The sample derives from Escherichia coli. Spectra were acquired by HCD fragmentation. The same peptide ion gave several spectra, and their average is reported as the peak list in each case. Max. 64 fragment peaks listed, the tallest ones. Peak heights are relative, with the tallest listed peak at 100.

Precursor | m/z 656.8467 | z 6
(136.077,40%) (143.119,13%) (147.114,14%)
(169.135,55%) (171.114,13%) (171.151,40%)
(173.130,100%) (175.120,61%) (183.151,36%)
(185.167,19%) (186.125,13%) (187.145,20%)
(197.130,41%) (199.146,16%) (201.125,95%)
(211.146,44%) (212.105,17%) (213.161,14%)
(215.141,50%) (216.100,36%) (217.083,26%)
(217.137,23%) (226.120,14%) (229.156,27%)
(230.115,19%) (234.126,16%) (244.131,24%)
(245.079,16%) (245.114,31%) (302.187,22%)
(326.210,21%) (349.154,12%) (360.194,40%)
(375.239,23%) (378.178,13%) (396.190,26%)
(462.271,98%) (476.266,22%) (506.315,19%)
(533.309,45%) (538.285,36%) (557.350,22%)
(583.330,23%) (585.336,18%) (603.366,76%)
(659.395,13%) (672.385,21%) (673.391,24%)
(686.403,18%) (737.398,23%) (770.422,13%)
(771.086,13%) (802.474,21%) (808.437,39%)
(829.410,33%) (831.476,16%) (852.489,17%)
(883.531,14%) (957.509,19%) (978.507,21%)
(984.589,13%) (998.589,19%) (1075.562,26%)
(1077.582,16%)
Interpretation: DESIRLDKPVMLGGPLAEDRGFILHTPPSNFASSIR
Reliability: very likely, 90%
Mods: none
Molecular formula: C174H279N49O53S
Explained intensity: 26%
Cleavages seen: 10 of 35
Protein match: UPF0301 protein YqgE (yqgE, P0A8W5)
Ions assigned:
y1	175.120
y3	375.239
y4	462.271
y5	533.309
y9	978.507
y10	1075.562
y10 2+	538.285
y14 2+	770.422
b2	245.079
b7	829.410
b8	957.509
a2	217.083
int. GGP	212.105
int. SNF	349.154
int. PPSN	396.190